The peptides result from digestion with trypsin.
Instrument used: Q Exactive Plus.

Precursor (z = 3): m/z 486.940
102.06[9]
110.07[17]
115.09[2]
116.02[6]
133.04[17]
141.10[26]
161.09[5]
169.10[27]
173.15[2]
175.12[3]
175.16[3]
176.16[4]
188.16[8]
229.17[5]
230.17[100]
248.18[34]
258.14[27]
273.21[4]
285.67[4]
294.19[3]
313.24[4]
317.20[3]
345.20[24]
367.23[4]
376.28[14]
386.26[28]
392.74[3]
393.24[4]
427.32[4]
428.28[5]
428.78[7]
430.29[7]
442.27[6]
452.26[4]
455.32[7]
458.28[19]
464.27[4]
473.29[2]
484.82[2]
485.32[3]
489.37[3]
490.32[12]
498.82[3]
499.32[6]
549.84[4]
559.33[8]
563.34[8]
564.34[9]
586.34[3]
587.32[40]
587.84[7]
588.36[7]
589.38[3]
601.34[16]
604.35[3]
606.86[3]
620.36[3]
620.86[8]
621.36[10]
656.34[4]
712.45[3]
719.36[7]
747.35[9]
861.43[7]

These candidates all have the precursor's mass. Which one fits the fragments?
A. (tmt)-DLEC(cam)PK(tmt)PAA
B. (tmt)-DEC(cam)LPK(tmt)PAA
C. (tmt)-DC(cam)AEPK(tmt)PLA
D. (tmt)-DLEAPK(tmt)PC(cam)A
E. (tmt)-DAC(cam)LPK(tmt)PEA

Candidate A. Ion matches (b and y): 8 for A, 6 for B, 2 for C, 3 for D and 3 for E.

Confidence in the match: very strong
What each peak is: {"230.17": "whole tag", "587.32": "b3", "258.14": "y3", "345.20": "b1", "458.28": "b2", "133.04": "imm C(cam)", "601.34": "b6++", "747.35": "b4", "102.06": "imm E", "559.33": "a3", "719.36": "a4", "430.29": "a2", "161.09": "y2", "712.45": "y5", "317.20": "a1"}